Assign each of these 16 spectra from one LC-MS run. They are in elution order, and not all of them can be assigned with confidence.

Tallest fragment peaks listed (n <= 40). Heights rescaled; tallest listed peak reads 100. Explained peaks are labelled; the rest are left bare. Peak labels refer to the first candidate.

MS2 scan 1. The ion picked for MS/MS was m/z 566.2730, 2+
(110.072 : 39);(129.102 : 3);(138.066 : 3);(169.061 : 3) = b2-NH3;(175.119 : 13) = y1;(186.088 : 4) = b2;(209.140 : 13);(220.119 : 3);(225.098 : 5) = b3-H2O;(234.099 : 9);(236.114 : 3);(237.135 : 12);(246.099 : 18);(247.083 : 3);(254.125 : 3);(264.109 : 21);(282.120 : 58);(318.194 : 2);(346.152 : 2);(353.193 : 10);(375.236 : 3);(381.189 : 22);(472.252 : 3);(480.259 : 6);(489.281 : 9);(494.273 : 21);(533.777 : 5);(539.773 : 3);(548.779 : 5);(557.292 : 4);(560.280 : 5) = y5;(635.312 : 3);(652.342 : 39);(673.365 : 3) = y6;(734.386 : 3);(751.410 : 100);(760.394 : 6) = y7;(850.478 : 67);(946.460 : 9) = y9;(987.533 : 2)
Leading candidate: GQGESLADQAR (confidence 85%); another sequence or form (confidence 15%)
Precursor neutral mass: 1130.531 Da

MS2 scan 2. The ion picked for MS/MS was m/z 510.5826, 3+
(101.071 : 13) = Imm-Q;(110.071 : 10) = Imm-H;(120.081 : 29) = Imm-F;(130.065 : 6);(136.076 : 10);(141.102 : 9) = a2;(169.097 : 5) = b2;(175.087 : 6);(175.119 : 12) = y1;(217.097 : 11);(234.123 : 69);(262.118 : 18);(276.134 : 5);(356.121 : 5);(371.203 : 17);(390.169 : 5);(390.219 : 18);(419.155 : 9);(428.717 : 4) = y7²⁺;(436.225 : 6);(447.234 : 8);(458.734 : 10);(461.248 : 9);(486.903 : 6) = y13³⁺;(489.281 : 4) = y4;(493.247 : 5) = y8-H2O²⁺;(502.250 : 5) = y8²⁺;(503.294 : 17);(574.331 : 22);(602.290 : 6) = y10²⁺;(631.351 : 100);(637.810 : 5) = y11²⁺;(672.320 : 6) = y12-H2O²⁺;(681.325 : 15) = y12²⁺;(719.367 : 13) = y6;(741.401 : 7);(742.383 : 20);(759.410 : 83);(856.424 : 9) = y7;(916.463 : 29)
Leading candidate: APSAAEFHTESVQR (confidence 99%)
Precursor neutral mass: 1528.726 Da

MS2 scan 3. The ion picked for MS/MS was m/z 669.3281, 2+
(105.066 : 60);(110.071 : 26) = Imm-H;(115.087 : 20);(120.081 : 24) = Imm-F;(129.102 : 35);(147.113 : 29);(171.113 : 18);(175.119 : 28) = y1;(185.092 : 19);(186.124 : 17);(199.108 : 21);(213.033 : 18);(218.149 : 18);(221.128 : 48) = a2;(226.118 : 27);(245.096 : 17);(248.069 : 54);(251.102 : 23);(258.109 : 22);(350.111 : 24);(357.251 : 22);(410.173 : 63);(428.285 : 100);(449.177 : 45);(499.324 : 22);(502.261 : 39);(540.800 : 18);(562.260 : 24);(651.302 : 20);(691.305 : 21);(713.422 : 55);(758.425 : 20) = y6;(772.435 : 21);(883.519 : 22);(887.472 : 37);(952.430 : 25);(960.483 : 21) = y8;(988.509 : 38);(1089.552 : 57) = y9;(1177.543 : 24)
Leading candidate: TFESDHFVTVR (confidence 55%); M[Oxidation]TTTAQDNSPKK (confidence 15%); another sequence or form (confidence 30%)
Precursor neutral mass: 1336.642 Da

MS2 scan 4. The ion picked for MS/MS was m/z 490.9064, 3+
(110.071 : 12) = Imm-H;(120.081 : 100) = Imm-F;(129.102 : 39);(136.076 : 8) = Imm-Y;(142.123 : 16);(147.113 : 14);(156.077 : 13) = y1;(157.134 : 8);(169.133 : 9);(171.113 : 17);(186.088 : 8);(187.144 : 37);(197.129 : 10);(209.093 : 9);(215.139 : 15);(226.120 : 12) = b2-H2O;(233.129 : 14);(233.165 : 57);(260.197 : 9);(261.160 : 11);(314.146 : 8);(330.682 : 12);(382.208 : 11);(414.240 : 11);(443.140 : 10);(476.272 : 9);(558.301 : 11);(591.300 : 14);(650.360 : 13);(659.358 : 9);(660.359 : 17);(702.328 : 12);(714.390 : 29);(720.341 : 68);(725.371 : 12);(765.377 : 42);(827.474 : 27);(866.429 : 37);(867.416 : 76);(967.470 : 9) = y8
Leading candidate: DKPYFDAEHVIH (confidence 35%); another sequence or form (confidence 65%)
Precursor neutral mass: 1469.697 Da

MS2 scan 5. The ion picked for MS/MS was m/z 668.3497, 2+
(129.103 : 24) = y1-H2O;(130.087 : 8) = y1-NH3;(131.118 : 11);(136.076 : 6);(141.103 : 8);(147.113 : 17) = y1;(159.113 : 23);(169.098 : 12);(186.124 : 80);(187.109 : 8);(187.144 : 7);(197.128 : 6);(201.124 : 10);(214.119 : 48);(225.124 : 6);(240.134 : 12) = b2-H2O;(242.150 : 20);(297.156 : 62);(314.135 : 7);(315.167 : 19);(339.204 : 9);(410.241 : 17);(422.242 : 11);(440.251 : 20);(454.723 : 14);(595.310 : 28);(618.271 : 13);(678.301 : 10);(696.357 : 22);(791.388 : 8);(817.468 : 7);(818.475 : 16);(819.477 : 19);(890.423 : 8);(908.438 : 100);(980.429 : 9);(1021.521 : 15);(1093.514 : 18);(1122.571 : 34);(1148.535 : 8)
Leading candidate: KENDQFLEALK picked at isotope +1 (confidence 55%); another sequence or form (confidence 45%)
Precursor neutral mass: 1334.685 Da (M+1 peak)

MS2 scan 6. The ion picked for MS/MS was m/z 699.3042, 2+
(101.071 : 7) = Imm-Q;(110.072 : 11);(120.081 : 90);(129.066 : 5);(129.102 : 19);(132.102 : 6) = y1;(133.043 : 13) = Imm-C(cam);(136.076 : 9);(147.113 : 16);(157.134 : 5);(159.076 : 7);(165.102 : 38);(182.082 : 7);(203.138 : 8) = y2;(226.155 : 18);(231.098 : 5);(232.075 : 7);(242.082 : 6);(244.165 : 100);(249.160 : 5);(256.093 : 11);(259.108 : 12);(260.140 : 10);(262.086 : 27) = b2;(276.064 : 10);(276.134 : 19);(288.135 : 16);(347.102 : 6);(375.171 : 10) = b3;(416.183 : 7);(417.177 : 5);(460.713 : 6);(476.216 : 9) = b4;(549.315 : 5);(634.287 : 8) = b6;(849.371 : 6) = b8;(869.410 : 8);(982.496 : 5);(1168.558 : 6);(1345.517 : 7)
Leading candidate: NM[Oxidation]ITGTSQADC[Carbamidomethyl]AI (confidence 90%)
Protein: Elongation factor 1-alpha 1 (TEF1, P0CY35) | Precursor neutral mass: 1396.594 Da

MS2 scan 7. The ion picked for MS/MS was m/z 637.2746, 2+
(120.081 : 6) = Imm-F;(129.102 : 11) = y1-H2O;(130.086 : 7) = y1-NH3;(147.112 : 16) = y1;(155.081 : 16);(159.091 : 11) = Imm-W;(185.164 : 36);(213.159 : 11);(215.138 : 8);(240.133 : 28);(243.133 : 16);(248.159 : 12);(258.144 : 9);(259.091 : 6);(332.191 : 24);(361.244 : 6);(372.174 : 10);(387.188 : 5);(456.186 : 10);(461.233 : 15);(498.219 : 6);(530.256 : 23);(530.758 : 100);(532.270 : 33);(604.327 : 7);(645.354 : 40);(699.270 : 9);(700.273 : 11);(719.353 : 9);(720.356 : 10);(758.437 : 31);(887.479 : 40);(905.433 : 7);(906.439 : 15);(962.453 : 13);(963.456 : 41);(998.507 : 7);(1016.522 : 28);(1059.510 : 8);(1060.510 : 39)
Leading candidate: FFATWC[Carbamidomethyl]GPC[Carbamidomethyl]K (confidence 35%); another sequence or form (confidence 65%)
Precursor neutral mass: 1272.535 Da

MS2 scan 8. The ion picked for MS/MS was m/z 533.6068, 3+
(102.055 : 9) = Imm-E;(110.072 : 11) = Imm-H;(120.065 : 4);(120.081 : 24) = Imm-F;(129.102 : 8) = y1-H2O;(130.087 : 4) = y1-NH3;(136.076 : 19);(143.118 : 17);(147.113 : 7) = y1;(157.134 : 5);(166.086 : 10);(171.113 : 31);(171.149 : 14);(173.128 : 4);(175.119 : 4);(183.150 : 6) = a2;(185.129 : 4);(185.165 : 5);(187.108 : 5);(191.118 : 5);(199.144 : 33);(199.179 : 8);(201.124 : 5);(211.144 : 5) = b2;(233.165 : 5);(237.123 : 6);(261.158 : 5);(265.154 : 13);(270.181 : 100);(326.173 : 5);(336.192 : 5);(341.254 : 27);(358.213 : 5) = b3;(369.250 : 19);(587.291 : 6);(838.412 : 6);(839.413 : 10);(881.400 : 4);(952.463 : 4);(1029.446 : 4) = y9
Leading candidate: PLFIVEDDESLGHK (confidence 65%); another sequence or form (confidence 35%)
Precursor neutral mass: 1597.799 Da

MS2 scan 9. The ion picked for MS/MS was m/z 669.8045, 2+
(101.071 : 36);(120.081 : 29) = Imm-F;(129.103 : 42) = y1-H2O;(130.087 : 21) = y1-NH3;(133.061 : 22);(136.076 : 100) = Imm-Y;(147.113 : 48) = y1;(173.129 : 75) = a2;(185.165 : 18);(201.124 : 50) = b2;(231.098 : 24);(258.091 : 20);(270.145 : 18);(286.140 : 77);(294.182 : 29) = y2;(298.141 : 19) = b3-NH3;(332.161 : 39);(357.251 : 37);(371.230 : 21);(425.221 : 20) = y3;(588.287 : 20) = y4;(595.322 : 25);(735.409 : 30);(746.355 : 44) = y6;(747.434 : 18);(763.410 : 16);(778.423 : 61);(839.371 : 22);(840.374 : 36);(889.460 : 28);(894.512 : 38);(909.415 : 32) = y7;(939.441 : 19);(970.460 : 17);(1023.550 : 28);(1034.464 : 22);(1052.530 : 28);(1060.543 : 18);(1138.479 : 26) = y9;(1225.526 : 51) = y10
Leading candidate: ISNDYSAYMFK (confidence 99%)
Precursor neutral mass: 1337.594 Da

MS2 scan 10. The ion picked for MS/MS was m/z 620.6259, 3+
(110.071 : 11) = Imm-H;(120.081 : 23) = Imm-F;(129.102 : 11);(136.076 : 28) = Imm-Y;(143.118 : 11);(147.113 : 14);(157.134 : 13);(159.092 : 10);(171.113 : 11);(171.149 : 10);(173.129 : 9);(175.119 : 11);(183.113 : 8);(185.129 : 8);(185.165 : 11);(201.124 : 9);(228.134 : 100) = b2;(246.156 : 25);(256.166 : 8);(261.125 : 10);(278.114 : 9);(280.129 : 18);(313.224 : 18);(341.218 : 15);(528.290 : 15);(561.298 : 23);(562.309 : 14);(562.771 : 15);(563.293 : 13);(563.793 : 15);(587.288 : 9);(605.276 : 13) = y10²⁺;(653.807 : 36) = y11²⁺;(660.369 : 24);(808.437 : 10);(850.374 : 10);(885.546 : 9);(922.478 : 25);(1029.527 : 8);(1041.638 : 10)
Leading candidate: LNYYPPFVLHESHED (confidence 60%); another sequence or form (confidence 40%)
Precursor neutral mass: 1858.856 Da

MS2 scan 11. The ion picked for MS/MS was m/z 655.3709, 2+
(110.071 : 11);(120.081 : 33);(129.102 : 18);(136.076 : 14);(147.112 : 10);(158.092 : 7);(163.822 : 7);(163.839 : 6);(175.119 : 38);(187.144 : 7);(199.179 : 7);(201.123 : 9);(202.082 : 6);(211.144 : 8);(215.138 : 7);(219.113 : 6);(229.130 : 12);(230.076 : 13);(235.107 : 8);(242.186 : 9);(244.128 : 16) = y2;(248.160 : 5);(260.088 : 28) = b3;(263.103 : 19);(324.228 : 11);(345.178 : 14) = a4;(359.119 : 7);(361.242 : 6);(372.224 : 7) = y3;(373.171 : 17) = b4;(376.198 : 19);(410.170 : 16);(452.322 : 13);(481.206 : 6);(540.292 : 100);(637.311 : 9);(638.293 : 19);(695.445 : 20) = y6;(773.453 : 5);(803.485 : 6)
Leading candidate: SGDIIEPLLKPQ (confidence 80%); another sequence or form (confidence 20%)
Precursor neutral mass: 1308.727 Da

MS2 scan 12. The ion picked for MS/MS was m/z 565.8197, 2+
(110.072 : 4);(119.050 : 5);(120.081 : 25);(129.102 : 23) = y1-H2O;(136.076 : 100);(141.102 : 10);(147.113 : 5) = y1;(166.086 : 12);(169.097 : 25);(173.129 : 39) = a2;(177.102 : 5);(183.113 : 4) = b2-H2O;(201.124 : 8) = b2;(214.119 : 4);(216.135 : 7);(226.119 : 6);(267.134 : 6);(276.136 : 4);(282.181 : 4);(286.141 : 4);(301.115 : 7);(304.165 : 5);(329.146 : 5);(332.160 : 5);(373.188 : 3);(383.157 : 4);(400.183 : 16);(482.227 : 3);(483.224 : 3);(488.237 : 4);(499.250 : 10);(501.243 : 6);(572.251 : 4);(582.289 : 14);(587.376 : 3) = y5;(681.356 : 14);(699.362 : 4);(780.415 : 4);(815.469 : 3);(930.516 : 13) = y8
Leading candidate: SIDEVVELVK (confidence 55%); another sequence or form (confidence 45%)
Precursor neutral mass: 1129.625 Da

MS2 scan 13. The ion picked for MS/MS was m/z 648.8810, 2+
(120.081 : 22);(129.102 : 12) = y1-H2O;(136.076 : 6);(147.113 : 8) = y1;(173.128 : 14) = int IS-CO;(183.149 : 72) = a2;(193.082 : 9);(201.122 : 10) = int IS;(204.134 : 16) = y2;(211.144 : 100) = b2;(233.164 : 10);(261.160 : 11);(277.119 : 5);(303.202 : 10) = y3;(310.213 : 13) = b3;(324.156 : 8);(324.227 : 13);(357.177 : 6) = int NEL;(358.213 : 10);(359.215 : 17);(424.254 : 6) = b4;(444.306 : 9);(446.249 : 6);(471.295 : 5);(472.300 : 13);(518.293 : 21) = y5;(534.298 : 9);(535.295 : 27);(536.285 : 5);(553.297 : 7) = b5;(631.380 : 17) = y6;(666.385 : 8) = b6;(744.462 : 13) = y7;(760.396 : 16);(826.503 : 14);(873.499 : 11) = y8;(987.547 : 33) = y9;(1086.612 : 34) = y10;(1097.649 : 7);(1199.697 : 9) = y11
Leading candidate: PLVNELISQVGK (confidence 99%)
Precursor neutral mass: 1295.747 Da

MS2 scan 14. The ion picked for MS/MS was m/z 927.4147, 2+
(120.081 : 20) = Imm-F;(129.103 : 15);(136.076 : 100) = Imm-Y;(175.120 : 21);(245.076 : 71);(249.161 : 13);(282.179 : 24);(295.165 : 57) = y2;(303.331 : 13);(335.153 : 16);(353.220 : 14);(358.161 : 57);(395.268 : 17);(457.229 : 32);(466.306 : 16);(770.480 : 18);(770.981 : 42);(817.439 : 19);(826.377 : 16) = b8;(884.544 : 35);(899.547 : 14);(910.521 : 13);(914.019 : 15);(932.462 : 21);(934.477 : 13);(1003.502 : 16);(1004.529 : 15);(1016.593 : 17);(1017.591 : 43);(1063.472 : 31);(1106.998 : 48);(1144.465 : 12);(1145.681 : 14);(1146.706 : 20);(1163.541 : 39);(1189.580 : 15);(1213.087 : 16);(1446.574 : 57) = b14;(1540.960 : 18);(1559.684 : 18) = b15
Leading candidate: STNGDTHLGGEDFDIYL (confidence 60%); another sequence or form (confidence 40%)
Precursor neutral mass: 1852.815 Da

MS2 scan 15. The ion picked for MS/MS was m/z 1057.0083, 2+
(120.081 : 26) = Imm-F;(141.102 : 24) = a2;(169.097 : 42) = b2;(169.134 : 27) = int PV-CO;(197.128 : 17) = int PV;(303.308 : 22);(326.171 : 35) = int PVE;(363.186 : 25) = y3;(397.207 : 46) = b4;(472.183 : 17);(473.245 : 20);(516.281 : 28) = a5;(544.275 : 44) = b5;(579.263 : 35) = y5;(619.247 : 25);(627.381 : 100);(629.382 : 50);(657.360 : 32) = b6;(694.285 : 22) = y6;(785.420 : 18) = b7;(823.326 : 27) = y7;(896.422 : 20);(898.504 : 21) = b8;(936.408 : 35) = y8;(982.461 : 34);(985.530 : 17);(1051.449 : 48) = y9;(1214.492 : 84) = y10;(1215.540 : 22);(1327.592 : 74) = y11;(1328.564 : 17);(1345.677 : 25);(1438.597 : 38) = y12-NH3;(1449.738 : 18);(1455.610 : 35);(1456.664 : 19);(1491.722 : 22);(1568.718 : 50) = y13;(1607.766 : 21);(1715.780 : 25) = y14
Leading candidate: APVEFLQLYDLEDTDTDK picked at isotope +1 (confidence 99%)
Precursor neutral mass: 2112.002 Da (M+1 peak)

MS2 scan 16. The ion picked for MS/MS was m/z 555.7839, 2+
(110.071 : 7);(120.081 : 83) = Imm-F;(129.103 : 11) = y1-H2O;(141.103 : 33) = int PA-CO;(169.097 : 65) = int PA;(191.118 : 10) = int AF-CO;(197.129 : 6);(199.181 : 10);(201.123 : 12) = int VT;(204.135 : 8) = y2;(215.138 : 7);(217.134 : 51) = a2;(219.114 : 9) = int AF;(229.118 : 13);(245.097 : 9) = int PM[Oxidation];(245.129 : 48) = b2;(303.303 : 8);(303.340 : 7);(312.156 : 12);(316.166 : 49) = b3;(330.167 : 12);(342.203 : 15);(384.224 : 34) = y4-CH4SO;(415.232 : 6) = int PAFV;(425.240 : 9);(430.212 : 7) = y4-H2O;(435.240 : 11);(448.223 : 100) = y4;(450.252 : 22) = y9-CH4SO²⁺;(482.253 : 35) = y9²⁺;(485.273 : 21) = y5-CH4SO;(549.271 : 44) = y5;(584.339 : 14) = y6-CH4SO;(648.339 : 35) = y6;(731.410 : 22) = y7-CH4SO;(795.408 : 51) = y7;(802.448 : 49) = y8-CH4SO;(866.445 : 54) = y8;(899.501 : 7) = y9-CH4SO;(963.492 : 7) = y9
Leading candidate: FPAFVTPM[Oxidation]GK (confidence 99%)
Precursor neutral mass: 1109.553 Da

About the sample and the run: The digestion used trypsin. Peptide fragmentation: HCD.